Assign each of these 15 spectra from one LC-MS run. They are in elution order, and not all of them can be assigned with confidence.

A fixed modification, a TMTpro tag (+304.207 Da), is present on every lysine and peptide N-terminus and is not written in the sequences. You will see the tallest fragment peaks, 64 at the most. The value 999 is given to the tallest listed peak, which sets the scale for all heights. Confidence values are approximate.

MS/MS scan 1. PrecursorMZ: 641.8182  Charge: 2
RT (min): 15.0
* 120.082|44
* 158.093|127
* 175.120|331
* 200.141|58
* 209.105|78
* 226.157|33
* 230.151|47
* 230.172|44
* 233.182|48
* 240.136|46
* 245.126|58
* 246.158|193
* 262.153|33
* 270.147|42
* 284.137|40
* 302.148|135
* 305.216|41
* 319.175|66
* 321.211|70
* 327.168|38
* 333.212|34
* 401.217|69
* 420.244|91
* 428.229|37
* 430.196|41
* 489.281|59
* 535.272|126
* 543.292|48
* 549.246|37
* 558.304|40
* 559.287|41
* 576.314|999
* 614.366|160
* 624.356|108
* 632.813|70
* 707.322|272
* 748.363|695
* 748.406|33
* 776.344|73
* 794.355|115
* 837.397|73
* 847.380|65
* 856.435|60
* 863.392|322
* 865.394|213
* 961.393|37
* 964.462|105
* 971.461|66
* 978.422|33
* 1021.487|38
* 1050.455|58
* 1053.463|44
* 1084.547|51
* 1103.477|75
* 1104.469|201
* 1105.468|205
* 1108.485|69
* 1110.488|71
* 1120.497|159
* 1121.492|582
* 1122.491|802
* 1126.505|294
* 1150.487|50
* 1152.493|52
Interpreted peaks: 175.120 = y1; 262.153 = y2; 319.175 = y3; 489.281 = y5; 576.314 = y6; 748.363 = y8; 863.392 = y9; 420.244 = b1; 535.272 = b2; 707.322 = b4; 794.355 = b5; 865.394 = b6; 964.462 = b7; 1021.487 = b8; 158.093 = y1-NH3; 245.126 = y2-NH3; 302.148 = y3-NH3; 401.217 = y4-NH3; 558.304 = y6-H2O; 559.287 = y6-NH3; 776.344 = b5-H2O; 847.380 = b6-H2O; 837.397 = a6; 632.813 = parent-H2O++; 305.216 = cleaved tag
Call: DDGDSAVGSR
Estimated confidence: near certain, 99%

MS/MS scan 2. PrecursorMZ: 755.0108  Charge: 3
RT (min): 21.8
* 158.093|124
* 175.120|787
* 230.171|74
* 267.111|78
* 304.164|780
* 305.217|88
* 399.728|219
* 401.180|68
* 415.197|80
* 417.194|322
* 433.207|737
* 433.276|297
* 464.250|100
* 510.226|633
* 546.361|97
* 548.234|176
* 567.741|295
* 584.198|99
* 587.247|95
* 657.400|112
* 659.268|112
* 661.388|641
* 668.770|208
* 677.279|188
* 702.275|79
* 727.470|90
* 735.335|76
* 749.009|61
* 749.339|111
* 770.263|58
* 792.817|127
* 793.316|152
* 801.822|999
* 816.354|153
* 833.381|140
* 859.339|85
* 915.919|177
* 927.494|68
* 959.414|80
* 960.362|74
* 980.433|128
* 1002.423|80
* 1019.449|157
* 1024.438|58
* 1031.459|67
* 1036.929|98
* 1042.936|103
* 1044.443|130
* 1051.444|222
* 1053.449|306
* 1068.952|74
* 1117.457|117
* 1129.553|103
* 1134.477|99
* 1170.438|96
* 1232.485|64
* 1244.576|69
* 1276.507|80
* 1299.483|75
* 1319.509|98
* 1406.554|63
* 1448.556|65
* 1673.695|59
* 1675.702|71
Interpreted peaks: 175.120 = y1; 304.164 = y2; 433.207 = y3; 548.234 = y4; 677.279 = y5; 833.381 = y6; 417.194 = y6++; 1019.449 = y8; 510.226 = y8++; 1134.477 = y9; 567.741 = y9++; 668.770 = y11++; 801.822 = y13++; 859.339 = y14++; 433.276 = b1; 546.361 = b2; 661.388 = b3; 399.728 = b4++; 927.494 = b5; 464.250 = b5++; 1129.553 = b7; 1244.576 = b8; 915.919 = b13++; 980.433 = b14++; 158.093 = y1-NH3; 415.197 = y3-H2O; 659.268 = y5-H2O; 816.354 = y6-NH3; 1002.423 = y8-NH3; 1117.457 = y9-NH3; 1232.485 = y10-NH3; 1319.509 = y11-NH3; 1448.556 = y12-NH3; 792.817 = y13-H2O++; 793.316 = y13-NH3++; 749.009 = parent-H2O+++; 749.339 = parent-NH3+++; 267.111 = int(HE); 401.180 = int(DRE); 305.217 = cleaved tag
Call: QLDHESDDADREDEER
Estimated confidence: near certain, 99%

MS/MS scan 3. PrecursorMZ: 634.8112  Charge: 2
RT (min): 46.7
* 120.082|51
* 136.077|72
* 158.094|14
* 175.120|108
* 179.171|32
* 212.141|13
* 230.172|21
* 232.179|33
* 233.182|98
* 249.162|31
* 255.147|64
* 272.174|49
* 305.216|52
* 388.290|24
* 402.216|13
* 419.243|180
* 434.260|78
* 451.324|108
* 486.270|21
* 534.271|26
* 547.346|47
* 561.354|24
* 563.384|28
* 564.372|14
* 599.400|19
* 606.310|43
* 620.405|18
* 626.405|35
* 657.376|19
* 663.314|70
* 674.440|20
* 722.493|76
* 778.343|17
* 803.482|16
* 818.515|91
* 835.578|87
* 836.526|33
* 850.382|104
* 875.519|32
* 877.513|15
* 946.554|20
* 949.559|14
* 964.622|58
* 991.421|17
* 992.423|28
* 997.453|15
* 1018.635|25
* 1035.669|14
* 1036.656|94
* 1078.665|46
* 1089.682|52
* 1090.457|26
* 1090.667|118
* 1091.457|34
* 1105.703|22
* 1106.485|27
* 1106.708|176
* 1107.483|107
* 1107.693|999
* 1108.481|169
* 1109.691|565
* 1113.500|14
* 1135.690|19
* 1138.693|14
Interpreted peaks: 175.120 = y1; 272.174 = y2; 419.243 = y3; 534.271 = y4; 663.314 = y5; 778.343 = y6; 606.310 = b3; 850.382 = b5; 997.453 = b6; 158.094 = y1-NH3; 255.147 = y2-NH3; 402.216 = y3-NH3; 120.082 = immonium F; 305.216 = cleaved tag
Call: GEDEDFPR
Estimated confidence: near certain, 99%

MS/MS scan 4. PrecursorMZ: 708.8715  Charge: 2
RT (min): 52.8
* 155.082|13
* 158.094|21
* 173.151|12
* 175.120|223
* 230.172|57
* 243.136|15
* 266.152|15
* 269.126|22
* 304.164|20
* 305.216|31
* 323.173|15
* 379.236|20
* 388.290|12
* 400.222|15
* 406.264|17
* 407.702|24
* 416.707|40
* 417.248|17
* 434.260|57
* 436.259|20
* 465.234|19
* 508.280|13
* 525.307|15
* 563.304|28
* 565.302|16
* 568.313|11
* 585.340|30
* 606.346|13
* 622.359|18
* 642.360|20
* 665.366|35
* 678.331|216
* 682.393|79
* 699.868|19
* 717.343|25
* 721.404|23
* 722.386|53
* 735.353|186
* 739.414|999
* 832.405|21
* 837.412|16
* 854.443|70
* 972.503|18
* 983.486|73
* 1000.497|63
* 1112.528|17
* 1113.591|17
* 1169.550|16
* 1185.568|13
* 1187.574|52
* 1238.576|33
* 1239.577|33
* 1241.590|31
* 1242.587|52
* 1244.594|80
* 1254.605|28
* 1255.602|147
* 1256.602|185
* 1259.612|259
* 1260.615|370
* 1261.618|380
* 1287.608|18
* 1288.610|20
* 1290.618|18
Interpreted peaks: 175.120 = y1; 304.164 = y2; 417.248 = y3; 585.340 = y5; 682.393 = y6; 739.414 = y7; 854.443 = y8; 983.486 = y9; 434.260 = b1; 563.304 = b2; 678.331 = b3; 735.353 = b4; 832.405 = b5; 1000.497 = b7; 1113.591 = b8; 158.094 = y1-NH3; 400.222 = y3-NH3; 568.313 = y5-NH3; 665.366 = y6-NH3; 721.404 = y7-H2O; 722.386 = y7-NH3; 837.412 = y8-NH3; 717.343 = b4-H2O; 406.264 = a1; 972.503 = a7; 699.868 = parent-H2O++; 155.082 = int(GP); 243.136 = int(LE); 266.152 = int(PPA); 323.173 = int(GPPA); 379.236 = int(PPAL); 508.280 = int(PPALE); 305.216 = cleaved tag
Call: EEDGPPALER
Estimated confidence: near certain, 99%

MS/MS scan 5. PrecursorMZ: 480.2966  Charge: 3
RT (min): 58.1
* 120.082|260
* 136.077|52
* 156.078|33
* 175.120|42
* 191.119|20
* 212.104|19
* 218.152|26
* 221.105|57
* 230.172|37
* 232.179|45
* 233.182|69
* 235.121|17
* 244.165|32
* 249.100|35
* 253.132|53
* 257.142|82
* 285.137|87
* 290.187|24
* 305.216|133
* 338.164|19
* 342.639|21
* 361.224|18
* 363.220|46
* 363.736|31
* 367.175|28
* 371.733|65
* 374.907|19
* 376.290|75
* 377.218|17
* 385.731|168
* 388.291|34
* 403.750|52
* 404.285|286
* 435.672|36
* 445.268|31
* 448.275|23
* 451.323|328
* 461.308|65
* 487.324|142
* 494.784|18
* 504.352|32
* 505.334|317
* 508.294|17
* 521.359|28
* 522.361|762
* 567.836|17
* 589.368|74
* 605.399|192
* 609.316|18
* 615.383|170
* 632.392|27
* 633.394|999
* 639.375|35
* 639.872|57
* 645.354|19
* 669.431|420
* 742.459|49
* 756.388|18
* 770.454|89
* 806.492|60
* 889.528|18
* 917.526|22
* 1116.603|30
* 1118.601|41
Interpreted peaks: 451.323 = y1; 522.361 = y2; 669.431 = y3; 806.492 = y4; 403.750 = y4++; 404.285 = b1; 505.334 = b2; 633.394 = b3; 770.454 = b4; 385.731 = b4++; 917.526 = b5; 494.784 = b6++; 504.352 = y2-H2O; 487.324 = b2-H2O; 615.383 = b3-H2O; 377.218 = b4-NH3++; 376.290 = a1; 605.399 = a3; 742.459 = a4; 889.528 = a5; 257.142 = int(HF-CO); 285.137 = int(HF); 367.175 = int(TQH); 120.082 = immonium F; 305.216 = cleaved tag
Call: VTQHFAK
Estimated confidence: near certain, 99%

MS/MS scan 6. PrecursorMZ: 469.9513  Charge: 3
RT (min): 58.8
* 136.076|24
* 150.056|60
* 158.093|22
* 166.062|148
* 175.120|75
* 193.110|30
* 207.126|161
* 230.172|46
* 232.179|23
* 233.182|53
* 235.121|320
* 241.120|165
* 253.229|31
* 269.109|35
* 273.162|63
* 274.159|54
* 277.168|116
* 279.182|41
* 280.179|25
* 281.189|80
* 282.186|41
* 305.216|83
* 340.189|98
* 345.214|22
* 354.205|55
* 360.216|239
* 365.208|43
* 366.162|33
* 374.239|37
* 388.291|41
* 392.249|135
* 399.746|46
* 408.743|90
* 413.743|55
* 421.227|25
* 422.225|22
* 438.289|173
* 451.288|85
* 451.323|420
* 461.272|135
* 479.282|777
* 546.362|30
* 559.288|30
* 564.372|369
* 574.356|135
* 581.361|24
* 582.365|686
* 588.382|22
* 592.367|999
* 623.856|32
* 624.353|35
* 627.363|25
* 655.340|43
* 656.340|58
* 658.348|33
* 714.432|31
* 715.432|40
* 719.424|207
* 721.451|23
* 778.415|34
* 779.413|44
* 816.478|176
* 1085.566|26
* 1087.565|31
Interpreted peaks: 451.323 = y1; 582.365 = y2; 719.424 = y3; 360.216 = y3++; 816.478 = y4; 408.743 = y4++; 392.249 = b1; 479.282 = b2; 592.367 = b3; 413.743 = b5++; 461.272 = b2-H2O; 574.356 = b3-H2O; 451.288 = a2; 564.372 = a3; 207.126 = int(PH-CO); 235.121 = int(PH); 269.109 = int(HM); 366.162 = int(PHM); 305.216 = cleaved tag
Call: SSIPHMK
Estimated confidence: near certain, 99%

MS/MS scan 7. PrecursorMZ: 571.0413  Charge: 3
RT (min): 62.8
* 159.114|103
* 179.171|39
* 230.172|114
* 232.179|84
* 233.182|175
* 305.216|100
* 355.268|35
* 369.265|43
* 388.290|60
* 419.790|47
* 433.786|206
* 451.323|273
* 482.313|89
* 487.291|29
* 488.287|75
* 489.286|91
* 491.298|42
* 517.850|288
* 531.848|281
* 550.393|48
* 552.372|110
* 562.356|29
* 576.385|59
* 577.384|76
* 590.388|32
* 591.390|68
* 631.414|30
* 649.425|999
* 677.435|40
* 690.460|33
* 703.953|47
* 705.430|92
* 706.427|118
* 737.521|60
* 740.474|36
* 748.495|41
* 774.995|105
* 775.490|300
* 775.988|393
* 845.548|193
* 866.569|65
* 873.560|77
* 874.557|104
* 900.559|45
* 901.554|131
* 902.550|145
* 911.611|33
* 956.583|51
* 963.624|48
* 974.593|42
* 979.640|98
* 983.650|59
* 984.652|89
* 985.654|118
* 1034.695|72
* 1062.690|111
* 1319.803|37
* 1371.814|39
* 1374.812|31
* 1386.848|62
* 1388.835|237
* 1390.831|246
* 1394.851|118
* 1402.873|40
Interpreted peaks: 451.323 = y1; 552.372 = y2; 649.425 = y3; 748.495 = y4; 845.548 = y5; 974.593 = y6; 737.521 = b1; 369.265 = b1++; 866.569 = b2; 433.786 = b2++; 963.624 = b3; 482.313 = b3++; 1062.690 = b4; 531.848 = b4++; 631.414 = y3-H2O; 956.583 = y6-H2O; 1034.695 = a4; 305.216 = cleaved tag
Call: KEPVPTK
Estimated confidence: near certain, 99%

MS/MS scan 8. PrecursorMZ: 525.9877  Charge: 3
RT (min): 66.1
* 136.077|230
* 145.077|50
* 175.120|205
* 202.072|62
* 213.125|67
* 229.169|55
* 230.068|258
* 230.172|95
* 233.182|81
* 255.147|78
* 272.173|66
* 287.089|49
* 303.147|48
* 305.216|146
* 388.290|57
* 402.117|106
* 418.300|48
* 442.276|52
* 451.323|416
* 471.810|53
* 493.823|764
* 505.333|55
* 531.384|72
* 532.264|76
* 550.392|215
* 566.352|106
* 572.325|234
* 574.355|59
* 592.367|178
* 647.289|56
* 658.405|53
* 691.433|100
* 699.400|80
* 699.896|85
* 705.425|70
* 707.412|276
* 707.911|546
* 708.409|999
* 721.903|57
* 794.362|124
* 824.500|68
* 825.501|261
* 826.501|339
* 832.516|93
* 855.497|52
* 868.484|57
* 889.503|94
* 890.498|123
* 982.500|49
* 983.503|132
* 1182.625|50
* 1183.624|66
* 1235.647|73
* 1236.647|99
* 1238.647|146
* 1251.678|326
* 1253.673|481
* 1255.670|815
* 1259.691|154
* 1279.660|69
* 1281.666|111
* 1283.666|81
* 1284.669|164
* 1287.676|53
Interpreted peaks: 451.323 = y1; 566.352 = y2; 505.333 = b2; 592.367 = b3; 691.433 = b4; 705.425 = y3-NH3; 868.484 = y4-NH3; 574.355 = b3-H2O; 136.077 = immonium Y; 305.216 = cleaved tag
Call: SISVYRDK
Estimated confidence: very likely, 90%

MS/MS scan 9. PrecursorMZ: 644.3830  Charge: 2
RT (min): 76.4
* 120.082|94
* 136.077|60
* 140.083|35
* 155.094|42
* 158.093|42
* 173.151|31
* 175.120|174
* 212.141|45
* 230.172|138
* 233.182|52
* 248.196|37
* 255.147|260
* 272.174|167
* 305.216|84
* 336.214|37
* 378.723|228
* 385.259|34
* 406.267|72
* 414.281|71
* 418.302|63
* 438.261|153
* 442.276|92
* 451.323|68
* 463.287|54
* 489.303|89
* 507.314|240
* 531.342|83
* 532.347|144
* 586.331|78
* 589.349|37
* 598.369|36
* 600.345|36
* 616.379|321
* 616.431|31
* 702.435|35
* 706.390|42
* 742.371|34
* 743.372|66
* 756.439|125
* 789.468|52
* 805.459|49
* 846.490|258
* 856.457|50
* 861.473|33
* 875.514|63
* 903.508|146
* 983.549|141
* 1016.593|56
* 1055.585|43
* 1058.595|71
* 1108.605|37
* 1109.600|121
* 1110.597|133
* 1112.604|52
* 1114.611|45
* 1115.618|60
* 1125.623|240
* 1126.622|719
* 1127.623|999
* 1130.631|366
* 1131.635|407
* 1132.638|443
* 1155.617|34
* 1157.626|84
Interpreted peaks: 175.120 = y1; 272.174 = y2; 385.259 = y3; 589.349 = y5; 702.435 = y6; 789.468 = y7; 846.490 = y8; 442.276 = b1; 586.331 = b3; 756.439 = b5; 378.723 = b5++; 903.508 = b6; 1016.593 = b7; 158.093 = y1-NH3; 255.147 = y2-NH3; 414.281 = a1; 875.514 = a6; 120.082 = immonium F; 305.216 = cleaved tag
Call: HGSLGFLPR
Estimated confidence: near certain, 99%

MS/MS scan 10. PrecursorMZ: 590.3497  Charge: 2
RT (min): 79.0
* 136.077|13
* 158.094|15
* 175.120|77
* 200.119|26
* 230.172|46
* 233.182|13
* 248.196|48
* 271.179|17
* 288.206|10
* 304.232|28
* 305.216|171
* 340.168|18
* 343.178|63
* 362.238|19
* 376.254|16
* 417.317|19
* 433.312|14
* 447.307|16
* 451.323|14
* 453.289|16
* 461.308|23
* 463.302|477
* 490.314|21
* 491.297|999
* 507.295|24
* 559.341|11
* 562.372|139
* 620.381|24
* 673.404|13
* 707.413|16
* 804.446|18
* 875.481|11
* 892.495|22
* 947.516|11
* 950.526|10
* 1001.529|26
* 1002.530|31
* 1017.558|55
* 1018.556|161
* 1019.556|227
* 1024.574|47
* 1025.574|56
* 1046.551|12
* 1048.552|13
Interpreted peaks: 175.120 = y1; 288.206 = y2; 673.404 = y6; 804.446 = y7; 376.254 = b1; 507.295 = b2; 620.381 = b3; 707.413 = b4; 892.495 = b6; 158.094 = y1-NH3; 271.179 = y2-NH3; 305.216 = cleaved tag
Call: AMLSANIR
Estimated confidence: toss-up, 45%
Next best: AMLSGQLR (toss-up, 40%)
The fragments do not clearly separate these candidates.

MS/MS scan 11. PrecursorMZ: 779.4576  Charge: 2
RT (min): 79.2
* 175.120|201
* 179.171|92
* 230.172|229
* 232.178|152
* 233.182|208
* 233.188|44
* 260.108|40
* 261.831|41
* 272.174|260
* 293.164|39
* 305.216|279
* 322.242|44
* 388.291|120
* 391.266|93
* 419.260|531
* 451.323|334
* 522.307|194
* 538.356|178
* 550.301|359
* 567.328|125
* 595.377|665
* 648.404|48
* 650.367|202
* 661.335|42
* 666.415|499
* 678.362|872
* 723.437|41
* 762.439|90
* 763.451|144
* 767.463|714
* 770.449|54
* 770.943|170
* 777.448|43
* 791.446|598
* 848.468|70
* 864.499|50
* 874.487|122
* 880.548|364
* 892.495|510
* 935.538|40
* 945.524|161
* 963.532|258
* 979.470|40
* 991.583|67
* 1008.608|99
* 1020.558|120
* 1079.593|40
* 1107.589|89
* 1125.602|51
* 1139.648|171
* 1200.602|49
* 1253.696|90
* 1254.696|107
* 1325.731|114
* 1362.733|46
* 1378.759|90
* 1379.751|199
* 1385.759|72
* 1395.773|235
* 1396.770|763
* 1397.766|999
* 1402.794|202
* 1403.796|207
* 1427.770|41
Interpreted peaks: 451.323 = y1; 538.356 = y2; 595.377 = y3; 666.415 = y4; 767.463 = y5; 880.548 = y6; 1008.608 = y7; 1139.648 = y8; 419.260 = b1; 550.301 = b2; 678.362 = b3; 791.446 = b4; 892.495 = b5; 963.532 = b6; 1020.558 = b7; 1107.589 = b8; 648.404 = y4-H2O; 991.583 = y7-NH3; 661.335 = b3-NH3; 874.487 = b5-H2O; 945.524 = b6-H2O; 391.266 = a1; 522.307 = a2; 650.367 = a3; 763.451 = a4; 864.499 = a5; 935.538 = a6; 1079.593 = a8; 770.449 = parent-H2O++; 770.943 = parent-NH3++; 260.108 = int(MQ); 305.216 = cleaved tag
Call: NMQLTAGSK
Estimated confidence: near certain, 99%

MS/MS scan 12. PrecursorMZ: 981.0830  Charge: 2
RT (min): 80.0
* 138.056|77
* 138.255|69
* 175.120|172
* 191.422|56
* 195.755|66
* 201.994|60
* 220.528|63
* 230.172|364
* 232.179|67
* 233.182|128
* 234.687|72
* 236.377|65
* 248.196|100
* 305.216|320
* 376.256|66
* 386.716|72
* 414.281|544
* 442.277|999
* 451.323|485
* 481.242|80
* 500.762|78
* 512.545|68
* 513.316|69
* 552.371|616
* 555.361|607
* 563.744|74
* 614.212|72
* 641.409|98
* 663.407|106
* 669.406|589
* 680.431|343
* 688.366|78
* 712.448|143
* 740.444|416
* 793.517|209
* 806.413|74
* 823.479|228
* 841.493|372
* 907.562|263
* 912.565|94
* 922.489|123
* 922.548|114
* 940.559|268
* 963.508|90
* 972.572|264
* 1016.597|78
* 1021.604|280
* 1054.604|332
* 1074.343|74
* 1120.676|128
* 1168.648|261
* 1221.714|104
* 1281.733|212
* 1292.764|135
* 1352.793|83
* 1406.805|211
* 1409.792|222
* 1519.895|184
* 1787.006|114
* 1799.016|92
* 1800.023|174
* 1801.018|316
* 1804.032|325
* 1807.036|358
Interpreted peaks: 451.323 = y1; 552.371 = y2; 680.431 = y3; 793.517 = y4; 907.562 = y5; 1021.604 = y6; 1120.676 = y7; 1221.714 = y8; 1292.764 = y9; 1406.805 = y10; 1519.895 = y11; 442.277 = b1; 555.361 = b2; 669.406 = b3; 740.444 = b4; 841.493 = b5; 940.559 = b6; 1054.604 = b7; 1168.648 = b8; 1281.733 = b9; 1409.792 = b10; 663.407 = y3-NH3; 823.479 = b5-H2O; 922.548 = b6-H2O; 414.281 = a1; 641.409 = a3; 712.448 = a4; 912.565 = a6; 972.572 = parent-NH3++; 305.216 = cleaved tag
Call: HLNATVNNLQTK
Estimated confidence: near certain, 99%

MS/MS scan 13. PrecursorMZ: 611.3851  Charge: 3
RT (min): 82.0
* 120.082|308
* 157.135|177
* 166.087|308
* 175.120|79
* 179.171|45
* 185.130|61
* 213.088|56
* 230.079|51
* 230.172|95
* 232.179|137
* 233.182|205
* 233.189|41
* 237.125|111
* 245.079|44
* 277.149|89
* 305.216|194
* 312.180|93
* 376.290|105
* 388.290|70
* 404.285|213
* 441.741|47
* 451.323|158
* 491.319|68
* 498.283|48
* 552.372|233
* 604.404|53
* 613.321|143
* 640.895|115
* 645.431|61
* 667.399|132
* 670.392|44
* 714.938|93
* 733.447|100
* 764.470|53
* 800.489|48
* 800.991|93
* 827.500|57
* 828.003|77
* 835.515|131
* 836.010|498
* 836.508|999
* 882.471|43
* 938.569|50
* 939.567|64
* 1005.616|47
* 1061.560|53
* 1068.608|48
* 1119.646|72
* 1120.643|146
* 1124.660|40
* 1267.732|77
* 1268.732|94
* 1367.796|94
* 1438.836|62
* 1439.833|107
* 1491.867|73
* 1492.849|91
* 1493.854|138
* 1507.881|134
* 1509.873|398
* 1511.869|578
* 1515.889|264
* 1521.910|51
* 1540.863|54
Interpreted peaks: 451.323 = y1; 552.372 = y2; 667.399 = y3; 714.938 = y7++; 404.285 = b1; 491.319 = b2; 604.404 = b3; 733.447 = b4; 640.895 = b6++; 376.290 = a1; 305.216 = cleaved tag
Call: VSLEKDTK
Estimated confidence: very likely, 90%

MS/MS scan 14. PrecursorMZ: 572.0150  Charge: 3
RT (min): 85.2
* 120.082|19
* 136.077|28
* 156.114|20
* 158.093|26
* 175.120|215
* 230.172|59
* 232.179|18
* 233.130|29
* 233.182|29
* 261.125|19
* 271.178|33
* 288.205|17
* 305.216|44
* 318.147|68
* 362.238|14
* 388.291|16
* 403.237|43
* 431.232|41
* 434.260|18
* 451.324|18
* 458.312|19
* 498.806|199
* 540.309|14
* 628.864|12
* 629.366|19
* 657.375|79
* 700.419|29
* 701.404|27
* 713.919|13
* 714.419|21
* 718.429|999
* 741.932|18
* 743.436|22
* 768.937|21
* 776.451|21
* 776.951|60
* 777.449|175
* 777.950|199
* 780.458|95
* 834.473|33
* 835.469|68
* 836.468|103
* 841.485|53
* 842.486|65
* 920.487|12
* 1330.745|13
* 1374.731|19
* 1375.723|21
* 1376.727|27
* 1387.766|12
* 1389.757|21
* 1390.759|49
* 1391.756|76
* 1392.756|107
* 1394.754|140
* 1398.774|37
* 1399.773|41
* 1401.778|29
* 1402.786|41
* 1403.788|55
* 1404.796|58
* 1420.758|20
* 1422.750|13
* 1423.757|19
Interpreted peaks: 175.120 = y1; 288.205 = y2; 458.312 = y4; 718.429 = y6; 920.487 = y8; 362.238 = b1; 498.806 = b4++; 628.864 = b6++; 657.375 = b7++; 713.919 = b8++; 158.093 = y1-NH3; 271.178 = y2-NH3; 701.404 = y6-NH3; 233.130 = int(PY-CO); 261.125 = int(PY); 318.147 = int(PYG); 431.232 = int(PYGI); 136.077 = immonium Y; 305.216 = cleaved tag; 714.419 = b8++ isotope
Call: GKSDPYGIIR
Estimated confidence: near certain, 99%

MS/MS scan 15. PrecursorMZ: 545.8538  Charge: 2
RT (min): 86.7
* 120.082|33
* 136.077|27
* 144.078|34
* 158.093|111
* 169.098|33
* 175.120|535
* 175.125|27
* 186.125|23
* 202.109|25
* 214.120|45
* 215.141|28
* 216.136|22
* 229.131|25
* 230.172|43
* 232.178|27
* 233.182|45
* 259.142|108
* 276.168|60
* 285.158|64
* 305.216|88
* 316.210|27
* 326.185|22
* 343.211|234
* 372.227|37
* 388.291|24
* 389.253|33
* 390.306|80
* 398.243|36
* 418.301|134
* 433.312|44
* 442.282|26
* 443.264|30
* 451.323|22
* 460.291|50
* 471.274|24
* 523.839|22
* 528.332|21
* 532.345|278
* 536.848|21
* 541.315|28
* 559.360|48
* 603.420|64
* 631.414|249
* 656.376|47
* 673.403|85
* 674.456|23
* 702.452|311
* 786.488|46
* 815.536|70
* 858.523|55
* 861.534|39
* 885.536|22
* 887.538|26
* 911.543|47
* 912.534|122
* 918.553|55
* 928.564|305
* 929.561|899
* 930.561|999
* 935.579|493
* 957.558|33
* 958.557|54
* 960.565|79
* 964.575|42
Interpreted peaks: 175.120 = y1; 276.168 = y2; 389.253 = y3; 460.291 = y4; 559.360 = y5; 673.403 = y6; 418.301 = b1; 532.345 = b2; 631.414 = b3; 702.452 = b4; 815.536 = b5; 158.093 = y1-NH3; 259.142 = y2-NH3; 372.227 = y3-NH3; 442.282 = y4-H2O; 443.264 = y4-NH3; 656.376 = y6-NH3; 390.306 = a1; 603.420 = a3; 674.456 = a4; 536.848 = parent-H2O++; 285.158 = int(NVA); 398.243 = int(NVAL); 305.216 = cleaved tag
Call: LNVALTR
Estimated confidence: near certain, 99%

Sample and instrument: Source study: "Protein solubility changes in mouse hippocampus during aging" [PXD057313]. Sample from Mus musculus. Sample conditions: run type: fraction series; material: hippocampus; fraction: 9. Cleaved with trypsin. Instrument and fragmentation method: Orbitrap Exploris 480, HCD.